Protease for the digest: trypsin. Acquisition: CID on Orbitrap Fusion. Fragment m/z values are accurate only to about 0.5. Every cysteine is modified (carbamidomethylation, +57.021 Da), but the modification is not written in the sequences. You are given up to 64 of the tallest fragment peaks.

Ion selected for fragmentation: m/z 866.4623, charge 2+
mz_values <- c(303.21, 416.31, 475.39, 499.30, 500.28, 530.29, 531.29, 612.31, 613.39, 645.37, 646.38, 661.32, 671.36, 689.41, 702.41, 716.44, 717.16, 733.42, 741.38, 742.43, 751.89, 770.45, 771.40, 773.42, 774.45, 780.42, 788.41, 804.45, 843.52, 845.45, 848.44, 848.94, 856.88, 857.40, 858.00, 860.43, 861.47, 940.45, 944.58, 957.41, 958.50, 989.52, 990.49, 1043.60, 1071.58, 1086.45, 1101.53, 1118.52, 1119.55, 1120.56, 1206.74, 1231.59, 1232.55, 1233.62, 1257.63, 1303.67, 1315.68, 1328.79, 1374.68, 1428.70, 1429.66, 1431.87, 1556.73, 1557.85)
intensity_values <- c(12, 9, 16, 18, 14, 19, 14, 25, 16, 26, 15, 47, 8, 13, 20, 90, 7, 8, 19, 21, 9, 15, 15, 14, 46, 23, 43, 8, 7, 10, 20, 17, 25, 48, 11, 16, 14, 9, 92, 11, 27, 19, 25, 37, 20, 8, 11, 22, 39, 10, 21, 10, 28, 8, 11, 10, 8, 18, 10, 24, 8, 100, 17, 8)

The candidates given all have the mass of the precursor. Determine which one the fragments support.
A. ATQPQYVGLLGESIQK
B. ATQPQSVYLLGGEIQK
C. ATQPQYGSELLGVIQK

Answer A: ATQPQYVGLLGESIQK. b and y ions that find a matching peak: 15 for A, 8 for B and 7 for C.

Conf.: near certain
Annotated peaks: 475.39 [y4], 661.32 [y6], 671.36 [b6-H2O], 689.41 [b6], 716.44 [y13++], 770.45 [b7-H2O], 774.45 [y7], 780.42 [y14++], 788.41 [b7], 845.45 [b8], 857.40 [parent-H2O++], 940.45 [b9-H2O], 944.58 [y9], 958.50 [b9], 1043.60 [y10], 1071.58 [b10], 1206.74 [y11], 1257.63 [b12], 1431.87 [y13]